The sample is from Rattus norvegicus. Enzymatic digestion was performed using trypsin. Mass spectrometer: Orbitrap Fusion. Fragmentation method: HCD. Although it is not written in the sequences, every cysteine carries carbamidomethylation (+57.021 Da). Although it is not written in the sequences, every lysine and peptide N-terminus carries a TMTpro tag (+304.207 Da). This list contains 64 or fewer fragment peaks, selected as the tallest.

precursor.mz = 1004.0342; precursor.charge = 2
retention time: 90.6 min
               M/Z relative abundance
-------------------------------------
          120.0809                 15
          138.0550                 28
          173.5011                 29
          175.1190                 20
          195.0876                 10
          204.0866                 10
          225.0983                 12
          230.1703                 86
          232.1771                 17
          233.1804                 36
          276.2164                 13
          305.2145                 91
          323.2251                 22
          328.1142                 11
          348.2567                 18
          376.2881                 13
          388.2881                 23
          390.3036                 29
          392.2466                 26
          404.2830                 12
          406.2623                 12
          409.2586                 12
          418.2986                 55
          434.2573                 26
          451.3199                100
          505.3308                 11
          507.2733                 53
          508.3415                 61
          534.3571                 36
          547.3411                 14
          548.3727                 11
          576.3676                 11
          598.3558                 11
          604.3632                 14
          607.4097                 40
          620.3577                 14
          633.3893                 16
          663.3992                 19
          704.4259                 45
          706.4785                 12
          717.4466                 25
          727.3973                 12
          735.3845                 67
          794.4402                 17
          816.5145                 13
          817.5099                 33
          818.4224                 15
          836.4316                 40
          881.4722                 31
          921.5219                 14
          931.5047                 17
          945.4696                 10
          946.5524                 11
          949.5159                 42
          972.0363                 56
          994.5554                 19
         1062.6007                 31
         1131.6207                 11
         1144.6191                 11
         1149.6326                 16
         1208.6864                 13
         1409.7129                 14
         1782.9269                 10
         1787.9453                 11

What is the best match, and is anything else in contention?
SDLDTLLSMEM[+15.9949]K (confidence 99%)

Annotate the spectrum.
451.3199 (y1), 598.3558 (y2), 727.3973 (y3), 945.4696 (y5), 392.2466 (b1), 507.2733 (b2), 620.3577 (b3), 735.3845 (b4), 836.4316 (b5), 949.5159 (b6), 1062.6007 (b7), 1149.6326 (b8), 1409.7129 (b10), 534.3571 (y2-CH4SO), 663.3992 (y3-CH4SO), 794.4402 (y4-CH4SO), 881.4722 (y5-CH4SO), 994.5554 (y6-CH4SO), 1208.6864 (y8-CH4SO), 818.4224 (b5-H2O), 931.5047 (b6-H2O), 1131.6207 (b8-H2O), 921.5219 (a6), 972.0363 (precursor-CH4SO++), 305.2145 (whole tag)

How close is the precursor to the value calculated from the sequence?
Computed m/z 1004.0353, giving -1.1 ppm error.

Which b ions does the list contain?
b1, b2, b3, b4, b5, b6, b7, b8 and b10.

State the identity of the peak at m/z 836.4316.
The peak at m/z 836.4316 is b5: the first 5 residues (SDLDT), charge 1+.

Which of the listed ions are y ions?
y1, y2, y3 and y5.